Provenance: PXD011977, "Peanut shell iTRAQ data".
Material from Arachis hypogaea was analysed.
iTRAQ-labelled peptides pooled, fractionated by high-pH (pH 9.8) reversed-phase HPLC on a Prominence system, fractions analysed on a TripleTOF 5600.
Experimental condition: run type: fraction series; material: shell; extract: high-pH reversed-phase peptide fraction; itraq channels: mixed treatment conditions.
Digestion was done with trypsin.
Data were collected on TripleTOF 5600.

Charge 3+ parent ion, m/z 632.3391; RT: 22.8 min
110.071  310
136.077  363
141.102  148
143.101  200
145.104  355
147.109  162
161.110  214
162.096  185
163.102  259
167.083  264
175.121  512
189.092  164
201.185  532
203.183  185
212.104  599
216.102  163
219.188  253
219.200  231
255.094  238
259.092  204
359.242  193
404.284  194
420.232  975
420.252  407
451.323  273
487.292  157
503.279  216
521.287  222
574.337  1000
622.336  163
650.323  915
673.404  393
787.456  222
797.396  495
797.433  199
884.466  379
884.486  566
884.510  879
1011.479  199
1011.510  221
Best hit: (itraq8)-N(deam)TEFVDPNVSQLAR [almost certain]
PTMs: an iTRAQ 8-plex tag on the N-terminus and deamidation on N1
Theoretical neutral mass: 1893.9739 Da
Measured neutral mass: 1893.995 Da
Order not fixed by the main ion series: V5-D6, L12-A13
Assignments: 175.121 (y1); 212.104 (internal PN); 359.242 (y3); 420.232 (b1); 487.292 (y4); 503.279 (b2-H2O); 521.287 (b2); 574.337 (y5); 622.336 (a3); 650.323 (b3); 673.404 (y6); 787.456 (y7); 797.396 (b4); 884.486 (y8); 1011.479 (b6)